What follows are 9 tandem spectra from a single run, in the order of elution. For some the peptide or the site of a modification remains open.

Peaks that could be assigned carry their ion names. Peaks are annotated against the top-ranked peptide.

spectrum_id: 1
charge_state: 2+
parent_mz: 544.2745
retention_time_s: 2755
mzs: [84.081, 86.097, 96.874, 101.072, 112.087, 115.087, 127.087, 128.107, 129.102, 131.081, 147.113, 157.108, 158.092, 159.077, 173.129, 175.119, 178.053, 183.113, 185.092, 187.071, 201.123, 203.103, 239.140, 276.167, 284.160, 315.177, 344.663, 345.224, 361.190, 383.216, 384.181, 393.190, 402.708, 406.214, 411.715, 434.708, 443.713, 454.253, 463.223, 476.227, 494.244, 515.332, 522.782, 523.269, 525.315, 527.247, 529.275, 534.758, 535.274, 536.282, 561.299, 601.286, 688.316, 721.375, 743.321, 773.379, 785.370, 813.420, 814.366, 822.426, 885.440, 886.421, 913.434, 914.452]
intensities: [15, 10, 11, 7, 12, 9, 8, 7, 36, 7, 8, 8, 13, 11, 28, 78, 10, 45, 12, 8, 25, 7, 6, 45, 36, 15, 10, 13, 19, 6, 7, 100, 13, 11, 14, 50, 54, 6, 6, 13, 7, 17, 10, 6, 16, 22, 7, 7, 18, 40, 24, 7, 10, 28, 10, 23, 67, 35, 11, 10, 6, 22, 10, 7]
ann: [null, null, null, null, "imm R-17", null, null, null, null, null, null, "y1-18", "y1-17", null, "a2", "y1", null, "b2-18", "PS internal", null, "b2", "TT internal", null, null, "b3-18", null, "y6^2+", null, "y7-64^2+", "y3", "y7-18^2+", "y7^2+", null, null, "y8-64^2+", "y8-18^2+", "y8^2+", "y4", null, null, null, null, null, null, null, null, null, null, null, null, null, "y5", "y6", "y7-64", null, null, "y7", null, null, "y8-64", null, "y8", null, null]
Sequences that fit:
#1 VTTPSM[Oxidation]AHAR isolated at M+1, 0.99

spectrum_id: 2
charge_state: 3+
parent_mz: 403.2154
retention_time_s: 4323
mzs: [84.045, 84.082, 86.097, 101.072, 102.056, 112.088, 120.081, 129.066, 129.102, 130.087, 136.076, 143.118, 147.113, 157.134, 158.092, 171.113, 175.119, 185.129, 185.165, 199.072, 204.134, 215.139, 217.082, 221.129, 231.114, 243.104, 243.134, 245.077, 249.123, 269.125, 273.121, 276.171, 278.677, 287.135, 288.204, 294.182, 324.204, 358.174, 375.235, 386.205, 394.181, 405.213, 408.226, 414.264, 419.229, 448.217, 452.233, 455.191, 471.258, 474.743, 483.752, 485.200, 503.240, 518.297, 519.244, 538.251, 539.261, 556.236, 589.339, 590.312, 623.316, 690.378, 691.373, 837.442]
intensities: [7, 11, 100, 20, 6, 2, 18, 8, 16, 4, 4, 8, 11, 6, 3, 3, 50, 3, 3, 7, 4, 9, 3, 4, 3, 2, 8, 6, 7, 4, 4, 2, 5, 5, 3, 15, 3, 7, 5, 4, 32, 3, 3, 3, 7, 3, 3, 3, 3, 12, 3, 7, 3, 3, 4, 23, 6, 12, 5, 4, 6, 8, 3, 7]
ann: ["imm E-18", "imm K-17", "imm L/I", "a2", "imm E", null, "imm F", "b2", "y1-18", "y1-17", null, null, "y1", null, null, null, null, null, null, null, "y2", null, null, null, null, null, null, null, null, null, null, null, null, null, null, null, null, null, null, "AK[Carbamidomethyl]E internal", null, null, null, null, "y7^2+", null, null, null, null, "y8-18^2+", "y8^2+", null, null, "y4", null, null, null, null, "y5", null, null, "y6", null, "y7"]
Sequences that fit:
#1 GAIEFTAK[Carbamidomethyl]EGK, 0.60
#2 GAIEFTAKE[Carbamidomethyl]GK, 0.15

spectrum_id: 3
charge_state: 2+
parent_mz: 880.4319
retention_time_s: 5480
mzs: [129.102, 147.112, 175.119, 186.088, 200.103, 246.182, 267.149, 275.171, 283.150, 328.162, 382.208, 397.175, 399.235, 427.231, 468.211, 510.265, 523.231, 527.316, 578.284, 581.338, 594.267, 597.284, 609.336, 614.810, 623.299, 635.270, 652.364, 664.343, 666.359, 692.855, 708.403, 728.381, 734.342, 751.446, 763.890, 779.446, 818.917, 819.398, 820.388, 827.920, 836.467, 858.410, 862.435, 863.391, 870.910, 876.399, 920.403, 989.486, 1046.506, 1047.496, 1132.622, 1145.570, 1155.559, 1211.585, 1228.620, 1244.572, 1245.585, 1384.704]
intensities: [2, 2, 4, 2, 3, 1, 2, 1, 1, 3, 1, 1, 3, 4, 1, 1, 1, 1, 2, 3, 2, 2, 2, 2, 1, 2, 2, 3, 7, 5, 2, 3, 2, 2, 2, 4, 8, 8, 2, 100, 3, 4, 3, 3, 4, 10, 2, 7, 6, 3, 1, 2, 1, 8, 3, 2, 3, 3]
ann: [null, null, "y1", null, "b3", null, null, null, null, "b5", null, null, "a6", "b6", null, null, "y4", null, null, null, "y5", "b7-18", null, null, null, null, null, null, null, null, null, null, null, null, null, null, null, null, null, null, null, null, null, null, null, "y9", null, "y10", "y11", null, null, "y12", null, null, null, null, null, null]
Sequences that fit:
#1 AGAAGVM[Carbamidomethyl]VGIGPGAAC[Carbamidomethyl]TSR, 0.35

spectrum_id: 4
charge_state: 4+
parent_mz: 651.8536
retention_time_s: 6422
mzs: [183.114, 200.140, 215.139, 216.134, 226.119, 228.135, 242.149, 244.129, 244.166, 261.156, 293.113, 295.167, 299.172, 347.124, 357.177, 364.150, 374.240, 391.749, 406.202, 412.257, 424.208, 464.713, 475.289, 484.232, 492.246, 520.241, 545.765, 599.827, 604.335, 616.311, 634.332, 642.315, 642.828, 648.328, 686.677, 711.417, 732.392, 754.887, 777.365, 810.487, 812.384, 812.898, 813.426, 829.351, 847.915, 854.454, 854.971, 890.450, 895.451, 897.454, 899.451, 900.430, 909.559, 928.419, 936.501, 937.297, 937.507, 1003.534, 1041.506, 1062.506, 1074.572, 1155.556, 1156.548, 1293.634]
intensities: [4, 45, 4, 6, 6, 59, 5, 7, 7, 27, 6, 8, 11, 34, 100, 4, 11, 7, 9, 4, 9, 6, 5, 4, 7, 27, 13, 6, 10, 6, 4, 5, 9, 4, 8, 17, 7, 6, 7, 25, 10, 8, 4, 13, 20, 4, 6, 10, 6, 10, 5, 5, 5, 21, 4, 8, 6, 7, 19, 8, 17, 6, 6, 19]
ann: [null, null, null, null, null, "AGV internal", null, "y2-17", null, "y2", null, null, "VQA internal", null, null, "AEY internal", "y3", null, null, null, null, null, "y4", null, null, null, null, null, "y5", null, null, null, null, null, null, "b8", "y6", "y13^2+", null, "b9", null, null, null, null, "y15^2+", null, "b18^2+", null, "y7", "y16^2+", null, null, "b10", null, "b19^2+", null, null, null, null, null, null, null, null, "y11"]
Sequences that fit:
#1 VKVQAGAGVVADSKPTAEYQETLNK isolated at M+1, 0.90

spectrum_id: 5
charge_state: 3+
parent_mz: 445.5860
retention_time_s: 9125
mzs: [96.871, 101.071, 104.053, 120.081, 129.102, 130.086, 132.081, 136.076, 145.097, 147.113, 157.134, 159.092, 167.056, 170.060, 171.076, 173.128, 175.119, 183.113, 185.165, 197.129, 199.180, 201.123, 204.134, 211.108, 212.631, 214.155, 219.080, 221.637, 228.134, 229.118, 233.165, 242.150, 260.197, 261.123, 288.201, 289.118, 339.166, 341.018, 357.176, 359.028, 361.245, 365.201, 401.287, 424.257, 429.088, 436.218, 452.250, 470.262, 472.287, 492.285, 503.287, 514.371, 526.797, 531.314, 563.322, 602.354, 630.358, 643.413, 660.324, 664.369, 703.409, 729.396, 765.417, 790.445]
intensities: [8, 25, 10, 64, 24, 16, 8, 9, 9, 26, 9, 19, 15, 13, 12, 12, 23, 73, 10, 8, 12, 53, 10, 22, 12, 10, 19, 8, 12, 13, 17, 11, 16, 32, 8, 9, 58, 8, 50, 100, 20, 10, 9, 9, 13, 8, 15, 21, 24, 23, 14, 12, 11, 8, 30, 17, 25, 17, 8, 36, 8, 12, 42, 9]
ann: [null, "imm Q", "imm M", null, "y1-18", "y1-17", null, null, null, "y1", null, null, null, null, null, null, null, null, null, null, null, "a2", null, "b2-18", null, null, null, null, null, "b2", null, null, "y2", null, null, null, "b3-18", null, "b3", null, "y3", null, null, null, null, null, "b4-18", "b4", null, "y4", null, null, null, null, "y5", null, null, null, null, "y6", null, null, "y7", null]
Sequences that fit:
#1 EVQIVTTAMTLK isolated at M+1, 0.99

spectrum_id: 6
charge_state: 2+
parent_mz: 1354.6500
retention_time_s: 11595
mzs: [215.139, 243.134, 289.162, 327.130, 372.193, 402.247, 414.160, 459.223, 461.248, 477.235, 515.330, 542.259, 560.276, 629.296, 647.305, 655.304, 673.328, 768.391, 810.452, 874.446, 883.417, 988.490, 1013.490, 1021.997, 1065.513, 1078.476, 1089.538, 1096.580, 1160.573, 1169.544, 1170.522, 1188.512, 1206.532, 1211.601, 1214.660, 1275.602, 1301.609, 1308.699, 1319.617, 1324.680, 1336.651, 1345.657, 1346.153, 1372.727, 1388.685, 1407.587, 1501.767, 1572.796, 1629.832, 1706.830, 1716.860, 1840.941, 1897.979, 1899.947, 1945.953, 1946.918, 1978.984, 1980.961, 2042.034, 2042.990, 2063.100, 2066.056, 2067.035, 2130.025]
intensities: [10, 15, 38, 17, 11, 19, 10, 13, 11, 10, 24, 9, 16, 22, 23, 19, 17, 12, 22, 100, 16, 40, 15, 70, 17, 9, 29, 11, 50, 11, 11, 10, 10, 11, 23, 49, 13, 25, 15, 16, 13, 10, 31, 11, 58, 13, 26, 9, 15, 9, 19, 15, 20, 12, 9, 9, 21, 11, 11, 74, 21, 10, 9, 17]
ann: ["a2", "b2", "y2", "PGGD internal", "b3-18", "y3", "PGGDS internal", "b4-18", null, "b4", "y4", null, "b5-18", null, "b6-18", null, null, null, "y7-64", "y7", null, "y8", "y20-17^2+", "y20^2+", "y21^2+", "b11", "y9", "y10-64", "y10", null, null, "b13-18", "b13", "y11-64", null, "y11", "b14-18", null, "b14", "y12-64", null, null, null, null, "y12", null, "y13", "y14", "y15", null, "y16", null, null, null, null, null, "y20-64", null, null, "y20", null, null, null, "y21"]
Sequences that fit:
#1 EIFSTSPGGDSGAILDATNPM[Oxidation]DLINR isolated at M+1, 0.95

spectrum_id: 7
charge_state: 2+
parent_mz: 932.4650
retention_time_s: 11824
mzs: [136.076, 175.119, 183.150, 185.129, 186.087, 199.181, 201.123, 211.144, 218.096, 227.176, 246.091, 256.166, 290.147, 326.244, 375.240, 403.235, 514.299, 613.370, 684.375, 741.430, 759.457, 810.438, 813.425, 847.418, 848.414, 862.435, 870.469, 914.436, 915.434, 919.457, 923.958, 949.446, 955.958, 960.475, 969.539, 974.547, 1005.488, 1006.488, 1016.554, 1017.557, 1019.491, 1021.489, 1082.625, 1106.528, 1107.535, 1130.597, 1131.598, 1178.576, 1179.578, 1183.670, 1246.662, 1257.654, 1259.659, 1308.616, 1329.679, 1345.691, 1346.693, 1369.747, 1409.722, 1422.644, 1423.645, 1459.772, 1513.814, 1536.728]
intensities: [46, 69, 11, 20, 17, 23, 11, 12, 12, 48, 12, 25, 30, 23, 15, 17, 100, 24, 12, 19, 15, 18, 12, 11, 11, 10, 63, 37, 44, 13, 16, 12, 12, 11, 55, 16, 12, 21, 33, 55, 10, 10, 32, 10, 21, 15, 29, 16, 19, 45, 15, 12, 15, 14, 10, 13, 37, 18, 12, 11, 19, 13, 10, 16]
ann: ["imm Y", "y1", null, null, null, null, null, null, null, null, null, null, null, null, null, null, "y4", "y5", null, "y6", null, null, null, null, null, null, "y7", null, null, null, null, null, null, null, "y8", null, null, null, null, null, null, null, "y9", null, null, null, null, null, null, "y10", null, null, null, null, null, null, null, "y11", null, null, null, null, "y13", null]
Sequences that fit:
#1 DAYGSWTLVEQVPLER isolated at M+1, 0.90

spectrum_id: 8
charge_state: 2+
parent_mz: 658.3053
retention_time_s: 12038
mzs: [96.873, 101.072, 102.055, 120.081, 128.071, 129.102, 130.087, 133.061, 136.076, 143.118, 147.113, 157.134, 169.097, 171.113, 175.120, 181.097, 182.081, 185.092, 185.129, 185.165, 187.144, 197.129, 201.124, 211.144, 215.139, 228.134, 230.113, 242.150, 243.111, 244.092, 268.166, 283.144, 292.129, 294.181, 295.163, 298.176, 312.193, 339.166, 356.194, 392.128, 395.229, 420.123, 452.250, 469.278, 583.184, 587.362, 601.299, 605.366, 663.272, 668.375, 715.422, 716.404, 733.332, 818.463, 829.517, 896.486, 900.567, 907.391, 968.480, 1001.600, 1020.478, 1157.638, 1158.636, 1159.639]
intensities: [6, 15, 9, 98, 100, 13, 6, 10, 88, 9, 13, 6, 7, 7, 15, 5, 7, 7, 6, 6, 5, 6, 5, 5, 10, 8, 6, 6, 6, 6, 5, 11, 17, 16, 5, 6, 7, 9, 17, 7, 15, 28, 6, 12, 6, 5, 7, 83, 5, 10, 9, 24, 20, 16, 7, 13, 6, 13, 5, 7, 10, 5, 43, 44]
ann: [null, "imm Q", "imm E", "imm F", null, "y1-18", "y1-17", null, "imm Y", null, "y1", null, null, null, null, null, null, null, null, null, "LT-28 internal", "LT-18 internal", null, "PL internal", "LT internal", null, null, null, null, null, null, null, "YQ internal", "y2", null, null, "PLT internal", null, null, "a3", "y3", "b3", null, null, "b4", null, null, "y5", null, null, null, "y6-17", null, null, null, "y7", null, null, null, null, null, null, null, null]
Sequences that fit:
#1 C[Pyro-carbamidomethyl]EFYQPLTFK, 0.70

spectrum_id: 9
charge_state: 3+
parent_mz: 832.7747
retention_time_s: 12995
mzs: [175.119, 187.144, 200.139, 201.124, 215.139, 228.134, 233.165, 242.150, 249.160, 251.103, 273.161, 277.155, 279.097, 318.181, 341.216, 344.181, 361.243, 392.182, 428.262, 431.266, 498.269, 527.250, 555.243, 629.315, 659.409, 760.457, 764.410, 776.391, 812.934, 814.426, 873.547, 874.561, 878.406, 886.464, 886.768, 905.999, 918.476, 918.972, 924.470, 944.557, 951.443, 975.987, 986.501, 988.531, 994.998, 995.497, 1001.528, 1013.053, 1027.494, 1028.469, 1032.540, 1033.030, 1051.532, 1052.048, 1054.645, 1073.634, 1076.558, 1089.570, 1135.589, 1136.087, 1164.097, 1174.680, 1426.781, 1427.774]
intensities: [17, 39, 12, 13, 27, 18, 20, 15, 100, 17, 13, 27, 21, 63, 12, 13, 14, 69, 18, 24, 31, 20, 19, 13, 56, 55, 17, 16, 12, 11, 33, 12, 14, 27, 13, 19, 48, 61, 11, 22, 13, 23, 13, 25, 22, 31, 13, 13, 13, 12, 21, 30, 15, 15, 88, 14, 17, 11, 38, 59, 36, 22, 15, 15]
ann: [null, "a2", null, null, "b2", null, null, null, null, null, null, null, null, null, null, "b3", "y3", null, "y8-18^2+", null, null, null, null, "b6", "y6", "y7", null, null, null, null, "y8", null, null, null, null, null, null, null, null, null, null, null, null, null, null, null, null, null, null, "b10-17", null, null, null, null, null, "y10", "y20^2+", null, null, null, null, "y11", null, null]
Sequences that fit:
#1 TIEEGVNTNSYLTEALTGIQTIK isolated at M+1, 0.85

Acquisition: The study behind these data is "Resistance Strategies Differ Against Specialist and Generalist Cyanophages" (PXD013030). The sample: organism: Synechococcus; treatment: cyanophage infection. For digestion, trypsin was used. The peptide ions were fragmented by HCD; the mass spectrometer was Q Exactive.